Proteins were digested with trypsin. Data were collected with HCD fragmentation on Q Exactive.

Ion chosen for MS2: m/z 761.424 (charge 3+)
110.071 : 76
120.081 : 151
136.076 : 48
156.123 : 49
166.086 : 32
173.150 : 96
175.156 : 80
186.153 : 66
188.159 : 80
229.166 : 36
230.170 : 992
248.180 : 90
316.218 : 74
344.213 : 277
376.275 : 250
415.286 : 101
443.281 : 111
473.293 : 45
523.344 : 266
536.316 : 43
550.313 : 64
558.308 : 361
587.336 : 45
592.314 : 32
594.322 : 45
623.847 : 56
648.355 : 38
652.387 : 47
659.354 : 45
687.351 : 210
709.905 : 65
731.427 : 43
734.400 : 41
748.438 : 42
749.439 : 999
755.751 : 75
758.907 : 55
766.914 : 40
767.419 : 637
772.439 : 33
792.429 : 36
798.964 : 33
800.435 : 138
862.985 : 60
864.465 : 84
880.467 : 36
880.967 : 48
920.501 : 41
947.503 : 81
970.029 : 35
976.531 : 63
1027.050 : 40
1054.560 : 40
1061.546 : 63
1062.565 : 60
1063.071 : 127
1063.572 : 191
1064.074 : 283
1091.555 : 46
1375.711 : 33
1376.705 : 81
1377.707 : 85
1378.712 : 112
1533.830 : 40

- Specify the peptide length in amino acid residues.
  13 residues long.

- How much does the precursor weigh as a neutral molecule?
  2281.250 Da. Working: subtract the proton mass 1.00728 from the m/z, then multiply by 3.

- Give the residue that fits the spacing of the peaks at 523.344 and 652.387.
  The gap amounts to 129.043; the matching residue is glutamate (E) at residue mass 129.043.

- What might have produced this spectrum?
  [TMT6plex]-NVDELFNK[TMT6plex]DPEFK[TMT6plex] (high)

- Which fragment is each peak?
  {"376.275": "y1 +K[TMT6plex]", "523.344": "y2 +F", "652.387": "y3 +E", "749.439": "y4 +P", "864.465": "y5 +D", "862.985": "y10(2+)", "920.501": "y11(2+) +D", "970.029": "y12(2+) +V", "344.213": "b1 +[TMT6plex]-N", "443.281": "b2 +V", "558.308": "b3 +D", "687.351": "b4 +E", "800.435": "b5 +L", "947.503": "b6 +F", "1061.546": "b7 +N", "709.905": "b8(2+) +K[TMT6plex]", "1533.830": "b9 +D", "767.419": "b9(2+)", "880.467": "b11(2+) +PE", "731.427": "y4-H2O", "758.907": "b9-NH3(2+)", "316.218": "a1", "415.286": "a2", "659.354": "a4", "772.439": "a5", "755.751": "p-NH3(3+)", "473.293": "internal K[TMT6plex]D", "587.336": "internal NK[TMT6plex]D", "734.400": "internal FNK[TMT6plex]D", "120.081": "imm F", "230.170": "whole tag", "880.967": "b11(2+)+i"}

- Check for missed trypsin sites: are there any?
  1, on the C-terminal side of K8.

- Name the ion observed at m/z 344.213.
  Identity of m/z 344.213: b1 - the first residue (N), charge 1+.

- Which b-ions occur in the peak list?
  b1, b2, b3, b4, b5, b6, b7, b8, b9 and b11.